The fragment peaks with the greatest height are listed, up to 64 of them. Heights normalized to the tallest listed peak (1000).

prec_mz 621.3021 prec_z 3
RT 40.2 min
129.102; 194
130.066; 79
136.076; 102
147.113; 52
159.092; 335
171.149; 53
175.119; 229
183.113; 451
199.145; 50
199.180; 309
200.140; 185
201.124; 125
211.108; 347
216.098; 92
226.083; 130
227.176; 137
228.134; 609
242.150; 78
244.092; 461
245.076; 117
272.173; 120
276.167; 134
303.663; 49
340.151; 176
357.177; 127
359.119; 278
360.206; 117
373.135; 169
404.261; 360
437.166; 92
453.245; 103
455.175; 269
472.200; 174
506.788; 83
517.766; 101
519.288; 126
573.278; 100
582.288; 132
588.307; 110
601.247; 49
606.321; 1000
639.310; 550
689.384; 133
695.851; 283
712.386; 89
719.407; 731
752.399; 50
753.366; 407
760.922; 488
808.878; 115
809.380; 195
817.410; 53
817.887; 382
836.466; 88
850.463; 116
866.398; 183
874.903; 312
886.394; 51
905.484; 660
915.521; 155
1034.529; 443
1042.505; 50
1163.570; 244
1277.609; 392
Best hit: LNEDINEEWISDKTR [very high]
Formula: C79H124N22O30
Precursor error: -0.5 ppm
Matched intensity: 81%
Bond coverage: 14 of 14
Precursor neutral mass: 1860.884 Da
Fragment matches: 159.092 = imm W | 175.119 = y1 | 183.113 = int IS-H2O | 200.140 = a2 | 201.124 = int IS | 211.108 = b2-NH3 | 216.098 = int NE-CO | 226.083 = int NE-H2O | 228.134 = b2 | 244.092 = int NE | 245.076 = int ED | 276.167 = y2 | 303.663 = y5²⁺ | 340.151 = b3-NH3 | 357.177 = b3 | 359.119 = int NED | 360.206 = y6²⁺ | 373.135 = int NEE | 404.261 = y3 | 453.245 = y7²⁺ | 455.175 = b4-NH3 | 472.200 = b4 | 517.766 = y8²⁺ | 519.288 = y4 | 573.278 = y9-H2O²⁺ | 582.288 = y9²⁺ | 588.307 = y5-H2O | 606.321 = y5 | 639.310 = y10²⁺ | 695.851 = y11²⁺ | 719.407 = y6 | 753.366 = y12²⁺ | 808.878 = y13-H2O²⁺ | 809.380 = y13-NH3²⁺ | 817.887 = y13²⁺ | 866.398 = y14-NH3²⁺ | 874.903 = y14²⁺ | 905.484 = y7 | 1034.529 = y8 | 1163.570 = y9 | 1277.609 = y10

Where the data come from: Proteolysis was carried out with trypsin. Instrument of acquisition: Q Exactive HF.